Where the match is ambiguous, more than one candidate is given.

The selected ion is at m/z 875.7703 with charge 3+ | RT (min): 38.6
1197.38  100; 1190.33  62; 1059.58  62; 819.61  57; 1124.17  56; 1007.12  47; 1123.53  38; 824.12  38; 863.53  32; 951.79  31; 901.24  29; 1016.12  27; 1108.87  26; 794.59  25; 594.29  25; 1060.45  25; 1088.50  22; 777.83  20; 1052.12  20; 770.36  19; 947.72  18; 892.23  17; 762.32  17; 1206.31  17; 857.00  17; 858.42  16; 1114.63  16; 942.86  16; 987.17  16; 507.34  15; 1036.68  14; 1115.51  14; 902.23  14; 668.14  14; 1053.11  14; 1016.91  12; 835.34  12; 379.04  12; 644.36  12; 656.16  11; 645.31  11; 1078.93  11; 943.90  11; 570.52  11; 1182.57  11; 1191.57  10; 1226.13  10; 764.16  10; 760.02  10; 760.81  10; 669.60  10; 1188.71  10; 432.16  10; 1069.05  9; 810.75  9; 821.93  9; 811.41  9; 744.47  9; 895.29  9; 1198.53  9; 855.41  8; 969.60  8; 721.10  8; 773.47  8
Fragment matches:
507.34: y5+
594.29: y6+ +S
824.12: y8+ +TE
1182.57: b11+
951.79: b17++
1088.50: b20++ +ESG
1124.17: b21++ +A
1197.38: b22++ +F
1226.13: b23++ +G
379.04: y3+ or b7++
Proposed peptide: EVLDSRGNPTIEVEVYTESGAFGR
Reliability: high
Chemical formula: C113H177N31O41 | Error: +6.6 ppm | Intensity explained: 25% | Bonds covered: 9 of 23 | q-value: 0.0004 | Protein: Enolase (eno, A0A2T5IN80) | Protein positions: 11-34 | Protein's organism: Trichococcus patagoniensis | Precursor neutral mass: 2624.289 Da | Order not shown by the fragments: E1-I11, E12-Y16

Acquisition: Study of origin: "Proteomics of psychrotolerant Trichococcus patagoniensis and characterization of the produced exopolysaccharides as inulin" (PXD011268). Sample origin: Trichococcus patagoniensis. Recorded for this sample: strain: DSM 18806T; material: cells; treatment: growth at 0 °C; extract: French press lysate, in-gel tryptic digest; fraction: gel slice b. Digestion: trypsin. MS2 spectra: CID, acquired on LTQ Orbitrap. Low-resolution MS/MS; allow 0.5 m/z on fragment masses.